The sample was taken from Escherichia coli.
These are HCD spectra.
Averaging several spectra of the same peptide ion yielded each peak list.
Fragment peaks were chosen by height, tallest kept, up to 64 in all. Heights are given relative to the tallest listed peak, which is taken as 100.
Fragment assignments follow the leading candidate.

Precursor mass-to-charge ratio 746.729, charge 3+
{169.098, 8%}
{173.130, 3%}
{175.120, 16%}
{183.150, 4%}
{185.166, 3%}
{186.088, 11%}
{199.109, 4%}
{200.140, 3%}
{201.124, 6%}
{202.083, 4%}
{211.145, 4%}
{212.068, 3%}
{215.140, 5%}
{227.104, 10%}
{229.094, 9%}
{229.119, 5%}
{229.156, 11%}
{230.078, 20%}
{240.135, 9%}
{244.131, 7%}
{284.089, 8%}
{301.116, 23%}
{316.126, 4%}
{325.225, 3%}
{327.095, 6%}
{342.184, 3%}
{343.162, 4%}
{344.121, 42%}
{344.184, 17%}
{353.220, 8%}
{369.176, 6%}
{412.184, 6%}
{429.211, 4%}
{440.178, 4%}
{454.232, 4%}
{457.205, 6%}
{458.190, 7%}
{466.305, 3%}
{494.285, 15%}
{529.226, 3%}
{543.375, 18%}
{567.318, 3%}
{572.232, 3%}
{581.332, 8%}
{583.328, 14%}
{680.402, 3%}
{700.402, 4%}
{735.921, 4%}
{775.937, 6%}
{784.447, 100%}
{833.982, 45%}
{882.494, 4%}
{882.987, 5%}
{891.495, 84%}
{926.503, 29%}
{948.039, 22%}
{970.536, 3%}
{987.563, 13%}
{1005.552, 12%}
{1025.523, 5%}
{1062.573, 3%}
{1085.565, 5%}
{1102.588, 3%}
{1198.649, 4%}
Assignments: 784.447 -> y_14 2+; 891.495 -> y_16 2+; 833.982 -> y_15 2+; 344.121 -> b_3; 948.039 -> y_17 2+; 230.078 -> internal ND; 543.375 -> y_4; 175.120 -> y_1; 494.285 -> y_8 2+; 987.563 -> y_8; 1005.552 -> y_18 2+; 229.094 -> b_2; 240.135 -> internal PAA; 581.332 -> internal PAALID; 169.098 -> internal PA; 353.220 -> internal PAAL; 458.190 -> internal NDID; 327.095 -> b_3-NH3; 775.937 -> y_14-NH3 2+; 457.205 -> b_4; 201.124 -> internal DI-CO; 229.119 -> internal DI; 1085.565 -> y_9-NH3; 882.987 -> y_16-NH3 2+; 700.402 -> y_12 2+; 202.083 -> internal ND-CO; 429.211 -> a_4; 343.162 -> internal NDI; 440.178 -> b_4-NH3; 316.126 -> a_3; 735.921 -> y_13 2+; 1198.649 -> y_10-NH3; 1102.588 -> y_9; 1062.573 -> y_19 2+; 970.536 -> y_8-NH3; 466.305 -> internal PAALI; 572.232 -> b_5; 212.068 -> b_2-NH3
Top hit: [Carbamyl]-ANDIDVPAALIDSEIDVLRR
Reliability: almost certain
Lower-ranked matches: nothing close
Theoretical neutral mass: 2237.1652 Da | Matched intensity: 73% | Cleavages seen: 12 of 19 | Residues the ladder does not order: A9-I11, S13-D16, V17-R19